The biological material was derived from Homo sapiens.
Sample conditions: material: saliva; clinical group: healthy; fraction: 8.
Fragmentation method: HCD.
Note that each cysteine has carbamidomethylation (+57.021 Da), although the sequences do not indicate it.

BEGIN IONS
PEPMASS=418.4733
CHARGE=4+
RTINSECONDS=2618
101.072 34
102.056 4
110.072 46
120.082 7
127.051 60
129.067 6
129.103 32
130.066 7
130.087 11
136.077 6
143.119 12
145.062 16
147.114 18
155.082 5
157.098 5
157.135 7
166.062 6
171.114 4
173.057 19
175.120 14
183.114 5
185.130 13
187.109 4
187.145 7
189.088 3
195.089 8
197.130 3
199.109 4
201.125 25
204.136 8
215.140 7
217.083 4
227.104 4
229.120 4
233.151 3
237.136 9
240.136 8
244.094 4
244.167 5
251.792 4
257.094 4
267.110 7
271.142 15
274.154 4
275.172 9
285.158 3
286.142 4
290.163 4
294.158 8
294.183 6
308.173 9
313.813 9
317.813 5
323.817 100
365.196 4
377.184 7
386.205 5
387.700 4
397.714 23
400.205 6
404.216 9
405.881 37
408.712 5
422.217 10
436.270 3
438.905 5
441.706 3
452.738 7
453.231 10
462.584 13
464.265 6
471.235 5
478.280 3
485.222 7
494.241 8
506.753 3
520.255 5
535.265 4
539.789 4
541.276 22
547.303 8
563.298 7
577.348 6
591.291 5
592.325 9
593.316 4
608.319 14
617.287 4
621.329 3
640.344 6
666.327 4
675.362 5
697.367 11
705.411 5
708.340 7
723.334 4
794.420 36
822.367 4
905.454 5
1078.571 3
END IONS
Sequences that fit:
* GDIAVHGVQPGVHEAGK (99%)
Modifications: none | Calculated monoisotopic mass: 1669.8536 Da | Precursor error: +6.3 ppm | Share of listed intensity explained: 47% | Backbone bonds with an ion: 13 of 16 | Residues the ladder does not order: G1-D2, G7-Q9
Labelled peaks:
* 101.07 = immonium Q
* 102.06 = immonium E
* 110.07 = immonium H
* 129.10 = y(1)-H2O
* 130.09 = y(1)-NH3
* 145.06 = a(2)
* 147.11 = y(1)
* 173.06 = b(2)
* 187.11 = y(2)-NH3
* 204.14 = y(2)
* 271.14 = y(5)²⁺
* 275.17 = y(3)
* 285.16 = int(GVQ)
* 286.14 = b(3)
* 294.16 = int(VHG)
* 308.17 = int(AVH)
* 365.20 = int(AVHG)
* 386.21 = y(4)-H2O
* 397.71 = y(8)²⁺
* 404.22 = y(4)
* 405.88 = y(12)³⁺
* 422.22 = int(HGVQ)
* 438.91 = y(13)³⁺
* 452.74 = y(9)-H2O²⁺
* 453.23 = y(9)-NH3²⁺
* 462.58 = y(14)³⁺
* 520.26 = int(PGVHE)
* 539.79 = y(11)²⁺
* 541.28 = y(5)
* 591.29 = int(PGVHEA)
* 608.32 = y(12)²⁺
* 640.34 = y(6)
* 697.37 = y(7)
* 794.42 = y(8)
* 905.45 = y(9)-NH3
* 1078.57 = y(11)